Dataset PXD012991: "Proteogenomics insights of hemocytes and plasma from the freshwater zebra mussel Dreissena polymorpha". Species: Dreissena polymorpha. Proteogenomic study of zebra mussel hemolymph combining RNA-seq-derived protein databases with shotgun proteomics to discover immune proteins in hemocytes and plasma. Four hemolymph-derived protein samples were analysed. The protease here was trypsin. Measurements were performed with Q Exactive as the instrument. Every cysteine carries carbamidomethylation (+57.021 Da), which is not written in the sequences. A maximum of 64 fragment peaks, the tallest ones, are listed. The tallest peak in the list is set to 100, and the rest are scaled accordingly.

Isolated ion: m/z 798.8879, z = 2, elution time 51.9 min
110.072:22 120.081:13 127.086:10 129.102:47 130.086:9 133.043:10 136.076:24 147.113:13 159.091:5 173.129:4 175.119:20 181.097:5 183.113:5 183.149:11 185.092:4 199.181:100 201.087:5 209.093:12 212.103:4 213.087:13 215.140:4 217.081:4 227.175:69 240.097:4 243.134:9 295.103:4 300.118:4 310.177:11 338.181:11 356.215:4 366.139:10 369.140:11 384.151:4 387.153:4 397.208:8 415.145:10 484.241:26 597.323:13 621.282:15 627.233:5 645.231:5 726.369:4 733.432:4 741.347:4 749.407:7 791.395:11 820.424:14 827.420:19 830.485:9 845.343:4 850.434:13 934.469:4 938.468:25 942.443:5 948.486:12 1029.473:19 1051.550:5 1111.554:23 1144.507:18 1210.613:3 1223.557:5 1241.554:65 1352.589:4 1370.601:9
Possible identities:
1) EGAEVYQATASFPAR | 90%
PTMs: none
Chemical formula: C70H105N19O24
Calculated monoisotopic mass: 1595.7580 Da
Mass error: +2.0 ppm
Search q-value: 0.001
Residues the ladder does not order: E1-E4, T9-A14
Peaks accounted for:
- immonium Y, 136.076
- y10, 1111.554
- y1, 175.119
- y8, 820.424
- immonium F, 120.081
- y9, 948.486
- b4-H2O, 369.140
- y7, 749.407
- b4, 387.153
- b3-H2O, 240.097
- y11, 1210.613